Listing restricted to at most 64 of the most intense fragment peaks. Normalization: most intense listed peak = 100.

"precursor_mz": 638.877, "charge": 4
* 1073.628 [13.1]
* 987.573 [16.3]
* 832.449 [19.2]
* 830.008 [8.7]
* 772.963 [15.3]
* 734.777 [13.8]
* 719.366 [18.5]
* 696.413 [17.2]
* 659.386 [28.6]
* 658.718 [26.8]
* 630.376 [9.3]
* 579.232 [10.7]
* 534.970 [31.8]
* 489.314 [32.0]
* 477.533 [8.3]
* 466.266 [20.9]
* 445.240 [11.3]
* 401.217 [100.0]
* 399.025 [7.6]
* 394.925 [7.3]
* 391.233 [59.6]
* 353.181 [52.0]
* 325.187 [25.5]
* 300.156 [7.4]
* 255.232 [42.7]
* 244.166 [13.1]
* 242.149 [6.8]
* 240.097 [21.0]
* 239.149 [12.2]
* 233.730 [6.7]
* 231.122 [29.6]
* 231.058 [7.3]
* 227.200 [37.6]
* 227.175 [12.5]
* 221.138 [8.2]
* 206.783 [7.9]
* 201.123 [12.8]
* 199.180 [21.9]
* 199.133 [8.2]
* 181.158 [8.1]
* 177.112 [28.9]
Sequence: [Gln->pyro-Glu]-QQILLSTQLVKMILKIDDVRSK
Posterior probability: 90%
Modified residues: cyclisation to pyroglutamate on the N-terminus
Chemical formula: C114H202N30O33S
Share of listed intensity explained: 36%
Bonds covered: 10 of 21
Measured neutral mass: 2551.479 Da
Order not fixed by the main ion series: Q1-Q2, S6-L9, V10-K11, M12-I13, L14-K15, V19-K22
What each peak is: 353.181 is b3+, 489.314 is y4+, 659.386 is y11++, 658.718 is y17+++, 325.187 is a3+, 240.097 is b2+, 466.266 is b4+, 832.449 is y7+, 719.366 is y6+, 696.413 is y18+++, 987.573 is y17++, 772.963 is y13++, 1073.628 is y9+

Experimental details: The sample material stems from Drosophila melanogaster. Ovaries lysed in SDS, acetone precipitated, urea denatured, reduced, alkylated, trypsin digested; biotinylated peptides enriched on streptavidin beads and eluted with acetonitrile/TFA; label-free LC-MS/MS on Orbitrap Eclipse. Experimental condition: material: ovary; extract: streptavidin-enriched biotinylated peptides. Digest: trypsin. The instrument in this experiment was Orbitrap Eclipse; ions were fragmented by HCD.